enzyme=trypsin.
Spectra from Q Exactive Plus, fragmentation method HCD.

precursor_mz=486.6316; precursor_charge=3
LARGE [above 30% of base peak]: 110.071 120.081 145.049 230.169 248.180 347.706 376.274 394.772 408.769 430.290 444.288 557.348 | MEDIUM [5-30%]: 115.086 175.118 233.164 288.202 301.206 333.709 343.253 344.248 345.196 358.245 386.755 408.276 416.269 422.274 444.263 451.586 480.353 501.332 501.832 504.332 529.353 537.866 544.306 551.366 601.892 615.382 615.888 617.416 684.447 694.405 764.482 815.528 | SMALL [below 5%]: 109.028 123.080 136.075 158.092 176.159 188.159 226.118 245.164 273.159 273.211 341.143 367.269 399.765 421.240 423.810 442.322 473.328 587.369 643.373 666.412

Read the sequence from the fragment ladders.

Precursor (3+) at m/z 486.6316: neutral mass 1456.873 Da.

y series, C-terminal end first, starting from the mass of water plus a proton (19.018):
y1 376.274: +357.256 = K(+229.16)
y2 504.332: +128.058 = Q
y3 617.416: +113.084 = L/I
y4 764.482: +147.066 = F
Last y ion to MH+: 693.40 = an unassigned stretch

b ions read from the N-terminal end; the starting point is a proton (1.007):
b1 345.196: +344.189 = D with the terminal +229.16
b2 444.263: +99.067 = V
b3 557.348: +113.085 = L/I
b4 694.405: +137.057 = H

Peptide: [TMT6plex]-DVLHFLQK[TMT6plex] | calculated mass: 1456.881 Da. The masses do not tell L from I, so that choice is not read from the ladders.

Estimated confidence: 99%
Fragment matches: 376.274 (y1) | 504.332 (y2) | 617.416 (y3) | 764.482 (y4) | 345.196 (b1) | 444.263 (b2) | 557.348 (b3) | 694.405 (b4) | 347.706 (b4++) | 421.240 (b5++) | 416.269 (a2) | 529.353 (a3) | 666.412 (a4) | 110.071 (imm H) | 120.081 (imm F) | 230.169 (intact tag)